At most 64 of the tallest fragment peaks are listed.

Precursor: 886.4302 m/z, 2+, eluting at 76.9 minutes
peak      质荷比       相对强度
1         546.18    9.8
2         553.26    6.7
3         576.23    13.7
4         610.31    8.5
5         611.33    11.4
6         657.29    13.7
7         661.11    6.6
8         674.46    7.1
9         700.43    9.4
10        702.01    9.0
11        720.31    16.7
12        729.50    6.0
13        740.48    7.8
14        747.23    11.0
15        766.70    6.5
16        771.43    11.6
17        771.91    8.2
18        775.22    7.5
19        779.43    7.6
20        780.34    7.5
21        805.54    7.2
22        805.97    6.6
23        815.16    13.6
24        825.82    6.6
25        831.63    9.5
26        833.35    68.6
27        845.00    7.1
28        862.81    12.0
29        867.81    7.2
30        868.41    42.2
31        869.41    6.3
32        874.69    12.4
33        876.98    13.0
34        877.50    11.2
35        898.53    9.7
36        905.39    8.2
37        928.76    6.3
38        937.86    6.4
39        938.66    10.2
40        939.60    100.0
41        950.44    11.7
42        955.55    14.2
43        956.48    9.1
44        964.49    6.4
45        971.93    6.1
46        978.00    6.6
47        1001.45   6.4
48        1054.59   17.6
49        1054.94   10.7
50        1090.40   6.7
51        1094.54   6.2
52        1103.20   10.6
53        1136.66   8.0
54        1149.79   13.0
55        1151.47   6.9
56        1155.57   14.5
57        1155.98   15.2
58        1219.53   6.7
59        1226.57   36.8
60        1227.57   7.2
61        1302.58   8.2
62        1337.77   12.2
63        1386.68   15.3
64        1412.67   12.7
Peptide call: FPDGEATDPANAGLAVAR
P(correct): 90%
Modifications: none | Molecular formula: C76H118N22O27 | Monoisotopic mass: 1770.8537 Da | Backbone bonds with an ion: 7 of 17 | Protein: Plant heme peroxidase family profile domain-containing protein (AB1Y20_023404, A0AB34JD47) | Species: Prymnesium parvum | Neutral mass: 1770.846 Da | Residues whose order the peaks leave open: F1-D3, G4-E5, P9-A10, A12-R18
Peak identities: 657.29 -> y7 | 771.43 -> y8 | 939.60 -> y10 | 1054.59 -> y11 | 1155.57 -> y12 | 1226.57 -> y13 | 1412.67 -> y15 | 546.18 -> b5 | 833.35 -> b8 | 1001.45 -> b10 | 1337.77 -> y14-H2O | 700.43 -> b7-H2O | 815.16 -> b8-H2O | 877.50 -> parent-H2O(2+) | 1227.57 -> y13 isotope

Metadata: Taxonomy: Prymnesium parvum. Sample conditions: strain: 12B1; material: lyophilized cell pellet; extract: tryptic peptides (urea/SDS lysate). The peptides come from proteins digested with trypsin. The spectra come from Orbitrap Fusion, and fragmentation was by CID. MS2 resolution: low (0.5 m/z tolerance).